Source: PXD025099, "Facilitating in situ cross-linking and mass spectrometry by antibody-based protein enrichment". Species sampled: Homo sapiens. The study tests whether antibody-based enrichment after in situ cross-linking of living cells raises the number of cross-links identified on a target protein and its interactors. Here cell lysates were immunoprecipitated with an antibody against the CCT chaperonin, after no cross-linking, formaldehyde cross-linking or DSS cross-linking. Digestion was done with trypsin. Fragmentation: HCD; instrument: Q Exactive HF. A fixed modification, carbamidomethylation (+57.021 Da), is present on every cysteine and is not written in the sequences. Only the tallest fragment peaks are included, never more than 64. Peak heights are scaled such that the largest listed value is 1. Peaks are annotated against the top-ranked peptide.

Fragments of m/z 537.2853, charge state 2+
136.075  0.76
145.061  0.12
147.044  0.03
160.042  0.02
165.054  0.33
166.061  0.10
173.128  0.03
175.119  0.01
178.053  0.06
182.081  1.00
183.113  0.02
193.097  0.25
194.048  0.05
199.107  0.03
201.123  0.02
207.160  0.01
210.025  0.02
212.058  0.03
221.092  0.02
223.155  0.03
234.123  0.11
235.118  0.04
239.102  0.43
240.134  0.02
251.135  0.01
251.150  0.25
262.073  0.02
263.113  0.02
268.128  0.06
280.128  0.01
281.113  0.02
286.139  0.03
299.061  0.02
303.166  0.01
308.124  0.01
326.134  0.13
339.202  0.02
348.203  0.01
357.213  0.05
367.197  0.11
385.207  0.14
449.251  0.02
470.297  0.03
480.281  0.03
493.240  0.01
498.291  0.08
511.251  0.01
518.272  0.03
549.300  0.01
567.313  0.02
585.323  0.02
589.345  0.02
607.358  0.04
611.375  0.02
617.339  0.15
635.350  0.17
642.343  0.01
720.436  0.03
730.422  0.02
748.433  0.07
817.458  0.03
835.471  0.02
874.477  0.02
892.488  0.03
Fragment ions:
* 182.081 = y1+ +Y
* 239.102 = y2+ +G
* 326.134 = y3+ +S
* 251.150 = b2+ +IH
* 348.203 = b3+ +P
* 449.251 = b4+ +T
* 635.350 = b6+ +SV
* 748.433 = b7+ +I
* 835.471 = b8+ +S
* 892.488 = b9+ +G
* 221.092 = y2-H2O+
* 308.124 = y3-H2O+
* 518.272 = b5-H2O+
* 617.339 = b6-H2O+
* 730.422 = b7-H2O+
* 817.458 = b8-H2O+
* 874.477 = b9-H2O+
* 223.155 = a2+
* 607.358 = a6+
* 720.436 = a7+
* 145.061 = int SG
* 173.128 = int IS-CO
* 183.113 = int IS-H2O
* 199.107 = int PT
* 201.123 = int IS
* 235.118 = int HP
* 268.128 = int PTS-H2O
* 286.139 = int PTS
* 357.213 = int VISG
* 385.207 = int PTSV
* 498.291 = int PTSVI
* 585.323 = int PTSVIS
* 136.075 = Imm-Y
Best match: IHPTSVISGY (99%)
PTMs: none
Bond coverage: 7 of 9
Protein match: T-complex protein 1 subunit alpha (TCP1, P17987)
Location: 112-121
Peptide ends: one end was not made by the enzyme
Order taken from the database: I1-H2, S5-V6